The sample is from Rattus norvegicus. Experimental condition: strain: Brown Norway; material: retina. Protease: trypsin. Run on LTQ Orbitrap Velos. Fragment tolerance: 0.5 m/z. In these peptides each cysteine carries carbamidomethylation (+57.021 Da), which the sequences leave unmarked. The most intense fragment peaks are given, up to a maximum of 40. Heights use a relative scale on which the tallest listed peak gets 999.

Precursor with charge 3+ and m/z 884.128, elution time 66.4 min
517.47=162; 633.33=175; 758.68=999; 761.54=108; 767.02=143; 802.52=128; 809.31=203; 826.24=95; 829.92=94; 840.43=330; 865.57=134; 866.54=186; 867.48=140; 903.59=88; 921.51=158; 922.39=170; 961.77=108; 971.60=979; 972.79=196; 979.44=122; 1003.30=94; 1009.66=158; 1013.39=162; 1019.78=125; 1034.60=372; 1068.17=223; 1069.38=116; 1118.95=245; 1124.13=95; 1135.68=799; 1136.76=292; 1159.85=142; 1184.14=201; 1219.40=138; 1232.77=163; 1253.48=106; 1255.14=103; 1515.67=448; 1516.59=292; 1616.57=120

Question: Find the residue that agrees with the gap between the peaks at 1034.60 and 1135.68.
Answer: The distance between the peaks is 101.08, which fits the residue mass of threonine (T), 101.05.

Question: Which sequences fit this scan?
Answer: HEPIGVCGAITPWNFPLLMLAWK
Confidence in the match: almost certain

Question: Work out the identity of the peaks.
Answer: 517.47 (y4); 633.33 (b6); 758.68 (y12²⁺); 761.54 (y6); 767.02 (b14²⁺); 809.31 (y13²⁺); 840.43 (b15²⁺); 865.57 (y14²⁺); 903.59 (b9-H2O); 921.51 (b9); 971.60 (y8); 972.79 (y8 iso1); 1009.66 (y17²⁺); 1034.60 (b10); 1118.95 (y9); 1124.13 (b20²⁺); 1135.68 (b11); 1136.76 (b11 iso1); 1159.85 (b21²⁺); 1232.77 (y10 or b12); 1515.67 (y12); 1516.59 (y12 iso1)

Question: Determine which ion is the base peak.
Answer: The ion observed at m/z 758.68 is y12²⁺. It represents the last 12 residues (PWNFPLLMLAWK), charge 2+.